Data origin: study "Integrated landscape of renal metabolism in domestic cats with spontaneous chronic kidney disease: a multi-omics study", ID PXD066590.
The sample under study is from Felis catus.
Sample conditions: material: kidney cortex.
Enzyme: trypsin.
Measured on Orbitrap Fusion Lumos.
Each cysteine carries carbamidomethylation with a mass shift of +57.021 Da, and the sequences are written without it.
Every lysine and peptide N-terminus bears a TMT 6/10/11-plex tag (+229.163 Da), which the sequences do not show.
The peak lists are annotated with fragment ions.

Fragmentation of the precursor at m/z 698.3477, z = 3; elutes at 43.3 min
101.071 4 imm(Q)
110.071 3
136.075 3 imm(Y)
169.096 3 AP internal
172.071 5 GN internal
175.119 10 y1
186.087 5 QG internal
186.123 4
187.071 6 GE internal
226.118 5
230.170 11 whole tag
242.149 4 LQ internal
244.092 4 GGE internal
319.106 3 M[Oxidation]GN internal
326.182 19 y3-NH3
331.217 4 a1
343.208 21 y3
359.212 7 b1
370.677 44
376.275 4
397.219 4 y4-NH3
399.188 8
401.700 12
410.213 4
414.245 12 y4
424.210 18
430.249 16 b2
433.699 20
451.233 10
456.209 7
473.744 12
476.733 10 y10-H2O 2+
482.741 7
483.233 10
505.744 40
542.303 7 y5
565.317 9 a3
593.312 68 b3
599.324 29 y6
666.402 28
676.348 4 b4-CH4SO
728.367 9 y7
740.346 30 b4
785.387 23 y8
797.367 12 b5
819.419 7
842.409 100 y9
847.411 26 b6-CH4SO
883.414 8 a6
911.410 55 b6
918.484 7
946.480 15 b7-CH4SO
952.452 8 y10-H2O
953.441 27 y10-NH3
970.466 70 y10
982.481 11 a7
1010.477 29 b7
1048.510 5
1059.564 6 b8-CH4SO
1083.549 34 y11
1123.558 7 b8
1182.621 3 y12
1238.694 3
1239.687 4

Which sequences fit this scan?
EAYM[Oxidation]GNVLQGGEGQAPAR
Confidence: confident
Runners-up: nothing close

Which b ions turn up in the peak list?
b1, b2, b3, b4, b5, b6, b7 and b8.

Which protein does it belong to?
Acetyl-CoA acetyltransferase, mitochondrial (ACAT1, A0ABI7XE45), residues 88 to 105.

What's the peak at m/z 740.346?
The peak at m/z 740.346 is assigned to b4, which represents the first 4 residues (EAYM), charge 1+.

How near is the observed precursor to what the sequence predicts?
Theory gives m/z 698.3476; the error is then +0.1 ppm.